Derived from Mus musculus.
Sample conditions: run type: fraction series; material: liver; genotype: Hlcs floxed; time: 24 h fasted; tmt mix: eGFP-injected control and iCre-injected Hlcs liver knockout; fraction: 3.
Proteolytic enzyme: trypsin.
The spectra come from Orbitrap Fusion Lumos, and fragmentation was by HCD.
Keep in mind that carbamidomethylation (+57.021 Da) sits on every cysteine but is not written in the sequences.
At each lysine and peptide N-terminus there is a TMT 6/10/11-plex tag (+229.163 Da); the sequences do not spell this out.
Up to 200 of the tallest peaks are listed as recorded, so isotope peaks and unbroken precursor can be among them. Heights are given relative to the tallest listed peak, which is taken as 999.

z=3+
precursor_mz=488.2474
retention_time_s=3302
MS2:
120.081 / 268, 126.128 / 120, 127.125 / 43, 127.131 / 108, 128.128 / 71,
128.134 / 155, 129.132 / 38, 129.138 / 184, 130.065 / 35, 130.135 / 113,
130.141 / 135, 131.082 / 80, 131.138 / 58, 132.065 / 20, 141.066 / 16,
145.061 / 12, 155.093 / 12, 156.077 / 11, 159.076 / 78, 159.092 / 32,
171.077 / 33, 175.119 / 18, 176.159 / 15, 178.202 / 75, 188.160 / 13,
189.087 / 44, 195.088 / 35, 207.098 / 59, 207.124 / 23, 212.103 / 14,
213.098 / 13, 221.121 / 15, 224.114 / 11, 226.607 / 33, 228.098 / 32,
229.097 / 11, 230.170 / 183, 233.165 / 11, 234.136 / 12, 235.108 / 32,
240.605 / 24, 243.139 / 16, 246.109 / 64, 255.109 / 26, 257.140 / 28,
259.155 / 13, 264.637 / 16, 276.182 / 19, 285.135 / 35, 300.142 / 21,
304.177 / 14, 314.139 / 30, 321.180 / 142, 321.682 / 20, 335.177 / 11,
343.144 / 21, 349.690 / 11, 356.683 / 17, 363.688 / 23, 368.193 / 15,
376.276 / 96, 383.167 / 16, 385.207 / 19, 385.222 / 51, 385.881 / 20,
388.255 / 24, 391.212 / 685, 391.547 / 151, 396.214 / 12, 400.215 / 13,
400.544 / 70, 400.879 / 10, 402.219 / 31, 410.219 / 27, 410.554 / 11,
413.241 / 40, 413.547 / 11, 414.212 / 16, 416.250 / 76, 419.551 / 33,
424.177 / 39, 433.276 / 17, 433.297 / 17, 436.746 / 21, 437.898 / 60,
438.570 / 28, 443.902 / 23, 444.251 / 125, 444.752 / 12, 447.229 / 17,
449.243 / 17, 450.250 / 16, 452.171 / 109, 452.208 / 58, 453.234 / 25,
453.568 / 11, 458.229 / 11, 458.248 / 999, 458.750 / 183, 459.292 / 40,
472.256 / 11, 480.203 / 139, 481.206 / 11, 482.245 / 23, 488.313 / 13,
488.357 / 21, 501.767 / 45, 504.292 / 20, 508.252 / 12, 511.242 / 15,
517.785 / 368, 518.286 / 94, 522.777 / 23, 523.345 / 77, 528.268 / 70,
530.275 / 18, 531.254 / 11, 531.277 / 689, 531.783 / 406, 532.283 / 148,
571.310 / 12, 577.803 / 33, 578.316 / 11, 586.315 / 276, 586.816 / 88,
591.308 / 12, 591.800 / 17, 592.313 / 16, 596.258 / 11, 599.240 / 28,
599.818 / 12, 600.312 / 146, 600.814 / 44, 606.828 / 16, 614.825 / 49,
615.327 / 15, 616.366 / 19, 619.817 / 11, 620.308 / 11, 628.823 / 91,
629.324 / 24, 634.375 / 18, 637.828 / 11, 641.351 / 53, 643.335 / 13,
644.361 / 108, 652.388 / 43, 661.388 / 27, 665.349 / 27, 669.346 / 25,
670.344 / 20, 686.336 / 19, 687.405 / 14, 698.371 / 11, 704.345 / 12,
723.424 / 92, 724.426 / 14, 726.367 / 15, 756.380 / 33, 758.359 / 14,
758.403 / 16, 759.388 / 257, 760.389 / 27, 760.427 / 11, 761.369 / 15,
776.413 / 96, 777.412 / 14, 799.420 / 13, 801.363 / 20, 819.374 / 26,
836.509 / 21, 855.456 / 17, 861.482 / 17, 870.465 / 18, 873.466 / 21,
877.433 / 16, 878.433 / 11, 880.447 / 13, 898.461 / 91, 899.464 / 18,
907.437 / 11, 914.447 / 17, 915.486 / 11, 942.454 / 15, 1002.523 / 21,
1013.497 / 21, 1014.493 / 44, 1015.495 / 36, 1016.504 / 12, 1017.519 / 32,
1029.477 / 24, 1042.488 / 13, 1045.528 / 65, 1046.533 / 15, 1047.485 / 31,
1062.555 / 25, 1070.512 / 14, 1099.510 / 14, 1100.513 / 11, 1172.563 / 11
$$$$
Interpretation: WDLDRFHGTS, probability 99%
Elemental formula: C63[13C]4H96N17[15N]O19
Bond coverage: 8 of 9
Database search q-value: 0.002
From protein: Carbamoyl-phosphate synthase [ammonia], mitochondrial (Cps1, Q8C196)
Location: 776-785
Precursor neutral mass: 1461.720 Da
Specificity: one end was not made by the enzyme
Residues whose order the peaks leave open: T9-S10
Assignments: y(2) (207.098), y(6) (704.345), y(7) (819.374), y(9) (1047.485), b(1) (416.250), b(2) (531.277), b(3) (644.361), b(4) (759.388), b(5) (915.486), b(5)++ (458.248), b(6) (1062.555), b(7)++ (600.312), b(8)++ (628.823), y(2)-H2O (189.087), y(3)-H2O (246.109), y(4)-H2O (383.167), y(6)-H2O (686.336), y(7)-H2O (801.363), y(8)-H2O (914.447), y(9)-H2O (1029.477), b(5)-NH3 (898.461), b(5)-H2O++ (449.243), b(6)-NH3 (1045.528), b(6)-H2O++ (522.777), b(7)-H2O++ (591.308), b(7)-NH3++ (591.800), b(8)-H2O++ (619.817), b(8)-NH3++ (620.308), a(1) (388.255), a(3) (616.366), precursor-H2O+++ (482.245), internal-GT-CO (131.082), internal-GT-H2O (141.066), internal-GT (159.076), internal-HG (195.088), internal-FH-CO (257.140), internal-RF-CO (276.182), internal-FH (285.135), internal-RF (304.177), internal-LDR (385.222), immonium F (120.081), immonium W (159.092), cleaved tag (230.170), tag reporter (126.128), tag reporter (127.125), tag reporter (127.131), tag reporter (128.128), tag reporter (128.134), tag reporter (129.132), tag reporter (129.138), tag reporter (130.135), tag reporter (130.141), tag reporter (131.138), b(5)++ isotope (458.750), b(2) isotope (532.283), b(7)++ isotope (600.814), b(8)++ isotope (629.324), b(4) isotope (760.389), b(5)-NH3 isotope (899.464), b(6)-NH3 isotope (1046.533)